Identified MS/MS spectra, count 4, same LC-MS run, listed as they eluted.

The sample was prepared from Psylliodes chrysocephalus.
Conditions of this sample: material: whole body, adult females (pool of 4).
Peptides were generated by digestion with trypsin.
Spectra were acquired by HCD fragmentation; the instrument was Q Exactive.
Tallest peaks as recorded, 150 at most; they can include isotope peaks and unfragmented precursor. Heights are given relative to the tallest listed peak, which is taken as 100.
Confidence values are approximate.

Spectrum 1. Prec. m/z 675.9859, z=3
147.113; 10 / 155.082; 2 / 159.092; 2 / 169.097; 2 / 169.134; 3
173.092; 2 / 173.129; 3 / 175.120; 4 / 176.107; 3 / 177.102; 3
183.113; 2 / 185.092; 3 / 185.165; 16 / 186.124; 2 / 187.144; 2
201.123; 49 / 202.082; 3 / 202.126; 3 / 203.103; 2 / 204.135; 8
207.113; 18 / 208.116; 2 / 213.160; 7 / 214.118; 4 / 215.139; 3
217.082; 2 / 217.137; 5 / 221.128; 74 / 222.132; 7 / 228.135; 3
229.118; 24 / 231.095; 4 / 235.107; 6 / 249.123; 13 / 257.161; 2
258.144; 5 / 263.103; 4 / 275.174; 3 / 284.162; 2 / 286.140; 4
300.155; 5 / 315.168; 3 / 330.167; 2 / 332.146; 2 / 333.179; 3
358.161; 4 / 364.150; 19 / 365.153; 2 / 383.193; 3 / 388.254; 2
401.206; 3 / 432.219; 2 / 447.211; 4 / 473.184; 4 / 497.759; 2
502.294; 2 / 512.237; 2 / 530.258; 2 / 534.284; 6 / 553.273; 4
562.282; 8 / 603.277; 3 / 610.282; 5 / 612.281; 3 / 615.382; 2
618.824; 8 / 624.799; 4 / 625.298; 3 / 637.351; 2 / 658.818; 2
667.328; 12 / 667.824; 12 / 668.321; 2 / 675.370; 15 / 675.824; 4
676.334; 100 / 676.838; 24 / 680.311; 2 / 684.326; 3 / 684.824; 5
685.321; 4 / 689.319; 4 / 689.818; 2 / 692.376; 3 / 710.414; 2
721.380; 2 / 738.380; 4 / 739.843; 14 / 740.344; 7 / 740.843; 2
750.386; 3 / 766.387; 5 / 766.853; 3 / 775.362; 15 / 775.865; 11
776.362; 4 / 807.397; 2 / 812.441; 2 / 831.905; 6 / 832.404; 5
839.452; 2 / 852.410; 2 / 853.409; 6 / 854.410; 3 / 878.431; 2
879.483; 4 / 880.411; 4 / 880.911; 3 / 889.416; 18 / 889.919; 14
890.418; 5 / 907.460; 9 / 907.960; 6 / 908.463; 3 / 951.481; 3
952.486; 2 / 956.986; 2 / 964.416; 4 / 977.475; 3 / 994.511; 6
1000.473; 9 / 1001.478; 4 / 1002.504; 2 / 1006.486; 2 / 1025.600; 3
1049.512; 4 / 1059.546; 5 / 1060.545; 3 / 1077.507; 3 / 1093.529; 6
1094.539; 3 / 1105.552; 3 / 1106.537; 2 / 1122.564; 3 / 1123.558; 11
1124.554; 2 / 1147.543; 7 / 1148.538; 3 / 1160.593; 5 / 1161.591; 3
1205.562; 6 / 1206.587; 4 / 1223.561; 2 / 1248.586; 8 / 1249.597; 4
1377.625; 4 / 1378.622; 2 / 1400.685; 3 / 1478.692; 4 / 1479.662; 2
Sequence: TFDLATETFFDKYNEGK
Confidence in the match: confident
Competing matches: n/a
What each peak is:
m/z 147.113: y1
m/z 155.082: AT-H2O internal
m/z 173.092: AT internal
m/z 186.124: y2-H2O
m/z 201.123: DL-CO internal
m/z 202.126: DL-CO internal isotope
m/z 204.135: y2
m/z 221.128: a2
m/z 222.132: a2 isotope
m/z 229.118: DL internal
m/z 235.107: FD-CO internal
m/z 249.123: b2
m/z 263.103: FD internal
m/z 300.155: DLA internal
m/z 315.168: y3-H2O
m/z 332.146: TET internal
m/z 333.179: y3
m/z 364.150: b3
m/z 365.153: b3 isotope
m/z 401.206: DLAT internal
m/z 530.258: b5-H2O
m/z 610.282: y5
m/z 624.799: y10 2+
m/z 625.298: y10 2+ isotope
m/z 680.311: y11-H2O 2+
m/z 689.319: y11 2+
m/z 689.818: y11 2+ isotope
m/z 738.380: y6
m/z 739.843: y12 2+
m/z 740.344: y12 2+ isotope
m/z 740.843: y12 2+ 2nd isotope
m/z 766.853: y13-NH3 2+
m/z 775.362: y13 2+
m/z 775.865: y13 2+ isotope
m/z 776.362: y13 2+ 2nd isotope
m/z 831.905: y14 2+
m/z 832.404: y14 2+ isotope
m/z 853.409: y7
m/z 854.410: y7 isotope
m/z 880.411: y15-H2O 2+
m/z 880.911: y15-H2O 2+ isotope
m/z 889.416: y15 2+
m/z 889.919: y15 2+ isotope
m/z 890.418: y15 2+ 2nd isotope
m/z 1000.473: y8
m/z 1001.478: y8 isotope
m/z 1147.543: y9
m/z 1148.538: y9 isotope
m/z 1248.586: y10
m/z 1249.597: y10 isotope
m/z 1377.625: y11
m/z 1378.622: y11 isotope
m/z 1478.692: y12

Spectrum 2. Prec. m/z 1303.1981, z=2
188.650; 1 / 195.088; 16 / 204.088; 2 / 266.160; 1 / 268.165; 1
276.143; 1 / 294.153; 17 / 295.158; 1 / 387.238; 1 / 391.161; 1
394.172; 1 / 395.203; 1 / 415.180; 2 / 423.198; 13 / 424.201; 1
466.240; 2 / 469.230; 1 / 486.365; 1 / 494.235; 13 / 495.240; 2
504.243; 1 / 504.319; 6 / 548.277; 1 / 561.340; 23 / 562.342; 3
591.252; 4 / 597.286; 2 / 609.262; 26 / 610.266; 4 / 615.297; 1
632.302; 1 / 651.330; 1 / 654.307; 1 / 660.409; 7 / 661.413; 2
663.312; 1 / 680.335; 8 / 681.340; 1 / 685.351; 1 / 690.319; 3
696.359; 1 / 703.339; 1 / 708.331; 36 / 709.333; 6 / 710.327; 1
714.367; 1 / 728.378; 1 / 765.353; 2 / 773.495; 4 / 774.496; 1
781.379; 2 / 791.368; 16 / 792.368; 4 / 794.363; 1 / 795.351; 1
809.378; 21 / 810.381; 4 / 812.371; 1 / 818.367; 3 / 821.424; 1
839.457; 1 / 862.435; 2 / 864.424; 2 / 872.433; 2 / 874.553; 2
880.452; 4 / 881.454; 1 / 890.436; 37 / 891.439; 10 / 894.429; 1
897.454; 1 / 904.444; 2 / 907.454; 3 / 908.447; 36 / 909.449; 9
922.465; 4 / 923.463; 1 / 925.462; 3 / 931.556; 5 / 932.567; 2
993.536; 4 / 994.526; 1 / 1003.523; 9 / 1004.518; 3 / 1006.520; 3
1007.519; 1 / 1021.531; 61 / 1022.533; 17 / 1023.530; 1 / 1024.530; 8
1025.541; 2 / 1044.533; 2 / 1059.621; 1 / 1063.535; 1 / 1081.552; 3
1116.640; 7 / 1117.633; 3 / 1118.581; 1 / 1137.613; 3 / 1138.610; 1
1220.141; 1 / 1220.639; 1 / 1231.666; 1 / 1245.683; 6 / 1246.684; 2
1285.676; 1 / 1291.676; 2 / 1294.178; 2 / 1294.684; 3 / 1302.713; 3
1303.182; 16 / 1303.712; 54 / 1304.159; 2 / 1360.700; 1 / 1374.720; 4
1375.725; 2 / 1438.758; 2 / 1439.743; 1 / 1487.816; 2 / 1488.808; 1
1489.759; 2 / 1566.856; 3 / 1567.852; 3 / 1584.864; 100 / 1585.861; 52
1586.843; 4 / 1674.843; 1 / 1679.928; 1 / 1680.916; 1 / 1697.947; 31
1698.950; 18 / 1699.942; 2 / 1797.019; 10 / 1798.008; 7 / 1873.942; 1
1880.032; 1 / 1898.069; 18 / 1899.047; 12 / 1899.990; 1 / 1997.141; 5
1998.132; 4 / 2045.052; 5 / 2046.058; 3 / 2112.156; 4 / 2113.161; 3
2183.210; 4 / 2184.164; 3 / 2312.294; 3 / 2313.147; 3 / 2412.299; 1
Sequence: GHVEADVTVIPLEEGQGTLVGPIFK
Confidence in the match: confident
Competing matches: n/a
What each peak is:
m/z 195.088: b2
m/z 266.160: a3
m/z 268.165: GPI internal
m/z 276.143: b3-H2O
m/z 294.153: b3
m/z 295.158: b3 isotope
m/z 395.203: a4
m/z 415.180: VEAD internal
m/z 423.198: b4
m/z 424.201: b4 isotope
m/z 466.240: a5
m/z 469.230: PLEE internal
m/z 494.235: b5
m/z 495.240: b5 isotope
m/z 504.319: y4
m/z 561.340: y5
m/z 562.342: y5 isotope
m/z 591.252: b6-H2O
m/z 609.262: b6
m/z 610.266: b6 isotope
m/z 654.307: PLEEGQ internal
m/z 660.409: y6
m/z 661.413: y6 isotope
m/z 680.335: a7
m/z 681.340: a7 isotope
m/z 690.319: b7-H2O
m/z 708.331: b7
m/z 709.333: b7 isotope
m/z 773.495: y7
m/z 774.496: y7 isotope
m/z 781.379: a8
m/z 791.368: b8-H2O
m/z 792.368: b8-H2O isotope
m/z 809.378: b8
m/z 810.381: b8 isotope
m/z 880.452: a9
m/z 881.454: a9 isotope
m/z 890.436: b9-H2O
m/z 891.439: b9-H2O isotope
m/z 908.447: b9
m/z 909.449: b9 isotope
m/z 931.556: y9
m/z 932.567: y9 isotope
m/z 993.536: a10
m/z 1003.523: b10-H2O
m/z 1004.518: b10-H2O isotope
m/z 1021.531: b10
m/z 1022.533: b10 isotope
m/z 1023.530: b10 2nd isotope
m/z 1059.621: y10
m/z 1116.640: y11
m/z 1118.581: b11
m/z 1231.666: b12
m/z 1245.683: y12
m/z 1246.684: y12 isotope
m/z 1360.700: b13
m/z 1374.720: y13
m/z 1375.725: y13 isotope
m/z 1487.816: y14
m/z 1488.808: y14 isotope
m/z 1489.759: b14
m/z 1566.856: y15-H2O
m/z 1567.852: y15-H2O isotope
m/z 1584.864: y15
m/z 1585.861: y15 isotope
m/z 1674.843: b16
m/z 1679.928: y16-H2O
m/z 1697.947: y16
m/z 1698.950: y16 isotope
m/z 1699.942: y16 2nd isotope
m/z 1797.019: y17
m/z 1798.008: y17 isotope
m/z 1898.069: y18
m/z 1997.141: y19
m/z 1998.132: y19 isotope
m/z 2045.052: b20
m/z 2046.058: b20 isotope
m/z 2112.156: y20
m/z 2113.161: y20 isotope
m/z 2183.210: y21

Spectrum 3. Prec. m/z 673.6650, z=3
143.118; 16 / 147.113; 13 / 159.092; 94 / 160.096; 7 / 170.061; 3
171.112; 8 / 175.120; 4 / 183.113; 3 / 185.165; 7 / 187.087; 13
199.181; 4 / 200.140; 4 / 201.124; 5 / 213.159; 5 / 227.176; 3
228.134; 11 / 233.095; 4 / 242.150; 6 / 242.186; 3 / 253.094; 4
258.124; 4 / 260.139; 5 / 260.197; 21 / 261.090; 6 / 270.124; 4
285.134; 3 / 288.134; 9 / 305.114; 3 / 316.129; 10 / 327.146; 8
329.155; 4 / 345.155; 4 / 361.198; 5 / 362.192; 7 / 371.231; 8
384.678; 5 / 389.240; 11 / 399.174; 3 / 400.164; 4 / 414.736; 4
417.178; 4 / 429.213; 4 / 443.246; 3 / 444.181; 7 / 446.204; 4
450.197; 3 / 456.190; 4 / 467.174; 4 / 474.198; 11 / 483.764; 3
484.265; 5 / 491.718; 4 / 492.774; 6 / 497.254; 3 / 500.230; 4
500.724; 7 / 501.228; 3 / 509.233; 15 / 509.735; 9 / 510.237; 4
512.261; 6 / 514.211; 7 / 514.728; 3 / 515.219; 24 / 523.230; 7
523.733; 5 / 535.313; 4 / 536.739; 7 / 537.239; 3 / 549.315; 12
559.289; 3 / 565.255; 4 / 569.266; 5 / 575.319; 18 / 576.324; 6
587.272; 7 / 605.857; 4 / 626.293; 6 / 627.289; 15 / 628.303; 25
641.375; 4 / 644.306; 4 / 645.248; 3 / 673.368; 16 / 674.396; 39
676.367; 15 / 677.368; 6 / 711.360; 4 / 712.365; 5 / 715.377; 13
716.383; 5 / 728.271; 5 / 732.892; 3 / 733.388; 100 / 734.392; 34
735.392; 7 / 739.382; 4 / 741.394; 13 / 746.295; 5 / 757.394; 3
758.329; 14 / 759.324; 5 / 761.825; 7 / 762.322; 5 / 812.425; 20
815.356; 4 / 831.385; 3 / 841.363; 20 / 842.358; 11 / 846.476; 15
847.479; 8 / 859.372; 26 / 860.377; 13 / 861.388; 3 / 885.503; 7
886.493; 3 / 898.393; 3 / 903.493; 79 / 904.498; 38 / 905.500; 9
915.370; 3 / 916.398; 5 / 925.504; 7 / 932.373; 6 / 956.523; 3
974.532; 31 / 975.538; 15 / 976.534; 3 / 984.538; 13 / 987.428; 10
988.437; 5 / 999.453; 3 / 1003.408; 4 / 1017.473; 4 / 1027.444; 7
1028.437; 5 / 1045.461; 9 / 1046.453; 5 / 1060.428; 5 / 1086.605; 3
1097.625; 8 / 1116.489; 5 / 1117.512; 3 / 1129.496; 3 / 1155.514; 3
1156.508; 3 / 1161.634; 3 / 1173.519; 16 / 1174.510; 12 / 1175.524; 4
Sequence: INFHDMTWAGLGTWELK
Confidence in the match: confident
Competing matches: n/a
What each peak is:
m/z 143.118: GL-CO internal
m/z 147.113: y1
m/z 159.092: imm(W)
m/z 160.096: imm(W) isotope
m/z 171.112: GL internal
m/z 200.140: a2
m/z 228.134: b2
m/z 233.095: MT internal
m/z 242.150: AGL internal
m/z 242.186: y2-H2O
m/z 253.094: HD internal
m/z 258.124: WA internal
m/z 260.139: TW-CO internal
m/z 260.197: y2
m/z 270.124: TW-H2O internal
m/z 285.134: FH internal
m/z 288.134: TW internal
m/z 316.129: WE internal
m/z 327.146: GTW-H2O internal
m/z 345.155: GTW internal
m/z 371.231: y3-H2O
m/z 389.240: y3
m/z 400.164: FHD internal
m/z 414.736: y7-H2O 2+
m/z 417.178: TWE internal
m/z 429.213: WEL internal
m/z 443.246: y8-H2O 2+
m/z 474.198: GTWE internal
m/z 484.265: a4
m/z 512.261: b4
m/z 523.230: b8 2+
m/z 523.733: b8 2+ isotope
m/z 575.319: y4
m/z 576.324: y4 isotope
m/z 627.289: b5
m/z 676.367: y5
m/z 677.368: y5 isotope
m/z 715.377: y6-H2O
m/z 716.383: y6-H2O isotope
m/z 733.388: y6
m/z 734.392: y6 isotope
m/z 735.392: y6 2nd isotope
m/z 758.329: b6
m/z 831.385: a7
m/z 841.363: b7-H2O
m/z 846.476: y7
m/z 847.479: y7 isotope
m/z 859.372: b7
m/z 860.377: b7 isotope
m/z 861.388: b7 2nd isotope
m/z 903.493: y8
m/z 904.498: y8 isotope
m/z 905.500: y8 2nd isotope
m/z 956.523: y9-H2O
m/z 974.532: y9
m/z 975.538: y9 isotope
m/z 976.534: y9 2nd isotope
m/z 1027.444: b8-H2O
m/z 1045.461: b8
m/z 1116.489: b9
m/z 1155.514: b10-H2O
m/z 1156.508: b10-H2O isotope
m/z 1173.519: b10

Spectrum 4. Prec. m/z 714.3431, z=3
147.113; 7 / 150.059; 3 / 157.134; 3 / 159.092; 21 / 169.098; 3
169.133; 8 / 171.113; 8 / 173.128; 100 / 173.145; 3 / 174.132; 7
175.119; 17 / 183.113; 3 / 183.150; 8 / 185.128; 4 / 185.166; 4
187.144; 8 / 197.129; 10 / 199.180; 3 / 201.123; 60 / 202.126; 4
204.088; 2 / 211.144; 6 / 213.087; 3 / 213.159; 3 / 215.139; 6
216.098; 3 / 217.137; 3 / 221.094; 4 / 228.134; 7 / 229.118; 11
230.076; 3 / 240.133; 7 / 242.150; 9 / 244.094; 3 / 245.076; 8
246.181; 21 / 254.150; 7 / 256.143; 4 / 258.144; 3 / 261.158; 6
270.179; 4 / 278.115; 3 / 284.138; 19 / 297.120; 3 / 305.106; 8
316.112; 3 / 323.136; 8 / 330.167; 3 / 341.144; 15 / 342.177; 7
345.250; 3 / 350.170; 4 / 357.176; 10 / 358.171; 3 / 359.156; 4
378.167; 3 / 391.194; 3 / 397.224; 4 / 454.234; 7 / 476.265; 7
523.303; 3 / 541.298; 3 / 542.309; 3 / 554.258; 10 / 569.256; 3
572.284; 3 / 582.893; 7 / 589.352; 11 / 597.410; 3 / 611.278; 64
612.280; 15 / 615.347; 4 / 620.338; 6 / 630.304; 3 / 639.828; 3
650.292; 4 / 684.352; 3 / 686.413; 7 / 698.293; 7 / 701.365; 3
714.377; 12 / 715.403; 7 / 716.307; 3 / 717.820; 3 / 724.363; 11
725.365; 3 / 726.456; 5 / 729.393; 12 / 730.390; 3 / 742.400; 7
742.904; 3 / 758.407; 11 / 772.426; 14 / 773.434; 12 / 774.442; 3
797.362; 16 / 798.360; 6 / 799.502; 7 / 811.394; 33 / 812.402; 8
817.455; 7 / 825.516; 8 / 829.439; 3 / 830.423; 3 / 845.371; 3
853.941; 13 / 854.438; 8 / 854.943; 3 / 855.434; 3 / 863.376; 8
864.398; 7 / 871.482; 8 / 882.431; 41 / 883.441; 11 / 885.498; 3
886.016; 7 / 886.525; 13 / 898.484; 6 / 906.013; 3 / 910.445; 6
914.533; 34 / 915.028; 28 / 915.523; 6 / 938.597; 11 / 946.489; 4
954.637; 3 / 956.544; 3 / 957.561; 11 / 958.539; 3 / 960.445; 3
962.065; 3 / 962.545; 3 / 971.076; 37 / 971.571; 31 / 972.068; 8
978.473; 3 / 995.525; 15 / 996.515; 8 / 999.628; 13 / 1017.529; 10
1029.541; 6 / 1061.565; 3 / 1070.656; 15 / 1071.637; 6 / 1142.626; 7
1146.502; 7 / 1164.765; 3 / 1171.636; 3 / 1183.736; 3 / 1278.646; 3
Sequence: ETQLDEFPWLASLGYTDR
Confidence in the match: confident
Competing matches: n/a
What each peak is:
m/z 159.092: imm(W)
m/z 175.119: y1
m/z 213.087: b2-H2O
m/z 240.133: SLG-H2O internal
m/z 258.144: SLG internal
m/z 341.144: b3-H2O
m/z 357.176: QLD internal
m/z 359.156: b3
m/z 391.194: y3
m/z 397.224: PWL internal
m/z 454.234: b4-H2O
m/z 554.258: y4
m/z 569.256: b5-H2O
m/z 611.278: y5
m/z 612.280: y5 isotope
m/z 639.828: y11 2+
m/z 698.293: b6-H2O
m/z 716.307: b6
m/z 724.363: y6
m/z 725.365: y6 isotope
m/z 811.394: y7
m/z 812.402: y7 isotope
m/z 845.371: b7-H2O
m/z 863.376: b7
m/z 882.431: y8
m/z 883.441: y8 isotope
m/z 1146.502: b9
m/z 1278.646: y11
Probably co-isolated: VDYILDIIPIVR, 2+, precursor 714.93. Ions: b3 378.167, y5 597.410, y7 825.516, y8 938.597